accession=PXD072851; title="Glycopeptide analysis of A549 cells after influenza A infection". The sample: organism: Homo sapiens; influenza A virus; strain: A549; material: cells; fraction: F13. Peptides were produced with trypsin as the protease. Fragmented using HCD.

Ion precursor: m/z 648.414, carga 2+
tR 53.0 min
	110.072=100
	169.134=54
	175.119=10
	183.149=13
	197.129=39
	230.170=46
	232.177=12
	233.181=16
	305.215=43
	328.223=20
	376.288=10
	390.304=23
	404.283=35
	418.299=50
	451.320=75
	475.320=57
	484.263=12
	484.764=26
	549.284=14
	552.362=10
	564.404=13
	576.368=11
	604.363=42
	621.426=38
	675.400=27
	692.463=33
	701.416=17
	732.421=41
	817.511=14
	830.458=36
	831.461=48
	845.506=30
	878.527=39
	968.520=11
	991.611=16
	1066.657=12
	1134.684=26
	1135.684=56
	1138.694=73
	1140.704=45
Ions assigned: y1 = 451.320 | y2 = 564.404 | y3 = 621.426 | y4 = 692.463 | y6 = 878.527 | b1 = 418.299 | b2 = 475.320 | b3 = 604.363 | b4 = 675.400 | b5 = 732.421 | b6 = 845.506 | a1 = 390.304 | a3 = 576.368 | a6 = 817.511 | whole tag = 305.215
Sequence: [+304.2071]-LGEAGIK[+304.2071], secure, 99%
Calculated mass: 1294.8106 Da; Neutral mass: 1294.813 Da; Residues whose order the peaks leave open: none